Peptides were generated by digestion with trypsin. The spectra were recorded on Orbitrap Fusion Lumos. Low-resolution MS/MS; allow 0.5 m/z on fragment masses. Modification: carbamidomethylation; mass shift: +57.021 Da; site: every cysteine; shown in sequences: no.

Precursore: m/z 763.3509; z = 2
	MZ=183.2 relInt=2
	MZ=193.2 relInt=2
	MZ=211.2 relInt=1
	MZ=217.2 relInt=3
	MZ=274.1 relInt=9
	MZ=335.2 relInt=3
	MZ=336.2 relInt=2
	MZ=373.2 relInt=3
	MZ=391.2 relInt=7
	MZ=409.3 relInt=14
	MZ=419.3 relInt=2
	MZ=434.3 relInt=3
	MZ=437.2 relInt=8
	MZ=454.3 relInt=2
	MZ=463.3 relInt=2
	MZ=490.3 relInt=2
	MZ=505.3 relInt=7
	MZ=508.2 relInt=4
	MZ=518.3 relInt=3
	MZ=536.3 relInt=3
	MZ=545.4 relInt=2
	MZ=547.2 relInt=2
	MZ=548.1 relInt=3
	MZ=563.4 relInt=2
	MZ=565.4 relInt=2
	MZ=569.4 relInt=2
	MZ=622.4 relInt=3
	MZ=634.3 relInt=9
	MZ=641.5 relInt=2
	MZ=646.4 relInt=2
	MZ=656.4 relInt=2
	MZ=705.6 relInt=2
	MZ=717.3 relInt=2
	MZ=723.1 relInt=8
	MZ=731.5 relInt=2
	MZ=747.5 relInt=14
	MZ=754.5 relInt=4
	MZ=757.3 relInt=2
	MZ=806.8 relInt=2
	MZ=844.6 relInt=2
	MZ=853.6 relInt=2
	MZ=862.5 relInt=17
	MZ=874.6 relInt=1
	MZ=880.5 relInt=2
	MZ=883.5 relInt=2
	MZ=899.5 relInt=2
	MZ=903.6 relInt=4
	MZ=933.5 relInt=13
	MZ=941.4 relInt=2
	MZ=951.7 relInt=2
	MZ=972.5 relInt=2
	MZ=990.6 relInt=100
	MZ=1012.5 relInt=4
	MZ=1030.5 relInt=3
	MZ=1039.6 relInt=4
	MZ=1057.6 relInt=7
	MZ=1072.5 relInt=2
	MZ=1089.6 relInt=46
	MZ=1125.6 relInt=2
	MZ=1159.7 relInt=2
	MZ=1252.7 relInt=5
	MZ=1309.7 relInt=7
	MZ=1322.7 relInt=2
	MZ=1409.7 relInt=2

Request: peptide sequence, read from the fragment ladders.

The precursor has m/z 763.3509 and charge 2+, which gives a neutral mass of 1524.687 Da.

The y ions, taken from the C-terminus, build up from water plus a proton (19.018):
y2 335.2: +316.2 = maybe C(+57.02) + R; order not shown
y3 434.3: +99.1 = V
y4 505.3: +71.0 = A
y5 634.3: +129.0 = E
y6 747.5: +113.2 = L/I
y7 862.5: +115.0 = D
y8 933.5: +71.0 = A
y9 990.6: +57.1 = G
y10 1089.6: +99.0 = V
y11 1252.7: +163.1 = Y
y12 1309.7: +57.0 = G
Step from the last y ion to MH+: 216.0 = maybe D + T, or E + S; order not shown

b series | from N-terminus | start H+ (1.007):
b2 217.2: +216.2 = maybe D + T, or E + S; order not shown
b3 274.1: +56.9 = G
b4 437.2: +163.1 = Y
b5 536.3: +99.1 = V

Reading, N- to C-terminus: [216.2 Da]GYVGADLEAV[316.2 Da] (unresolved stretches are given as masses). Each L may be isoleucine.

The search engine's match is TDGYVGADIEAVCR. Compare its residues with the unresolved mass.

216.2 = TD (calculated 216.075)
316.2 = C(cam)R (calculated 316.132)
The whole peptide comes to 1524.688 Da, against 1524.687 measured.

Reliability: almost certain
Peaks accounted for: 990.6 (y9) | 1089.6 (y10) | 862.5 (y7) | 747.5 (y6) | 409.3 (a4) | 933.5 (y8) | 634.3 (y5) | 274.1 (b3) | 437.2 (b4) | 505.3 (y4) | 1309.7 (y12) | 1252.7 (y11) | 754.5 (p-H2O++) | 508.2 (a5) | 217.2 (b2) | 335.2 (y2) | 536.3 (b5) | 434.3 (y3) | 518.3 (b5-H2O) | 646.4 (b7-H2O)